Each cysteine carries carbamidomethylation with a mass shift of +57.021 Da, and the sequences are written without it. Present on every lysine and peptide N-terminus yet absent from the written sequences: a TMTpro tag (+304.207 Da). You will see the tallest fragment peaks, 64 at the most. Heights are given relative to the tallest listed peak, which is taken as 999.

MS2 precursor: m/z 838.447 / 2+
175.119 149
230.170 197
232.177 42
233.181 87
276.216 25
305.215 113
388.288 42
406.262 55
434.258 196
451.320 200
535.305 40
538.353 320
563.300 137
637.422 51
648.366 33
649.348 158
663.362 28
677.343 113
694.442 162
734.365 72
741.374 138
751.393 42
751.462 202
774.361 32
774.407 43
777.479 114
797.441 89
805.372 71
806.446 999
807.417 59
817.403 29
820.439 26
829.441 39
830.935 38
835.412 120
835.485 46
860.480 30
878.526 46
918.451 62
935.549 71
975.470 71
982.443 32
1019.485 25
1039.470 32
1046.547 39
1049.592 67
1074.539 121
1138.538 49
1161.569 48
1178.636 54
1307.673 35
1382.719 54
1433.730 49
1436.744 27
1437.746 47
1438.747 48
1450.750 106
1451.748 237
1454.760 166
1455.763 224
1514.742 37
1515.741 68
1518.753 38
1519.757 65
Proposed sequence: EENGTM(+15.99)GVSK
Confidence: confident, 99%
PTMs: oxidation on M6 | Molecular formula: C57[13C]14H120N14[15N]4O25S | Monoisotopic mass: 1674.8744 Da | Backbone bonds with an ion: 9 of 9 | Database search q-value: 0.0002 | Organism: Homo sapiens | Observed mass: 1674.879 Da
Annotated peaks: y1 = 451.32 | y2 = 538.35 | y3 = 637.42 | y4 = 694.44 | b1 = 434.26 | b2 = 563.30 | b3 = 677.34 | b4 = 734.37 | b5 = 835.41 | b6 = 982.44 | b7 = 1039.47 | b8 = 1138.54 | y5-CH4SO = 777.48 | y6-CH4SO = 878.53 | y7-CH4SO = 935.55 | y8-CH4SO = 1049.59 | y9-CH4SO = 1178.64 | b5-H2O = 817.40 | b6-CH4SO = 918.45 | b7-CH4SO = 975.47 | b8-CH4SO = 1074.54 | b9-CH4SO = 1161.57 | a1 = 406.26 | a2 = 535.31 | a3 = 649.35 | a5 = 807.42 | prec-CH4SO^2 = 806.45 | prec-H2O^2 = 829.44 | cleaved tag = 305.22

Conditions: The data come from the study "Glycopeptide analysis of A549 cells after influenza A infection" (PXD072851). Peptides were generated by digestion with trypsin. Peptide fragmentation: HCD.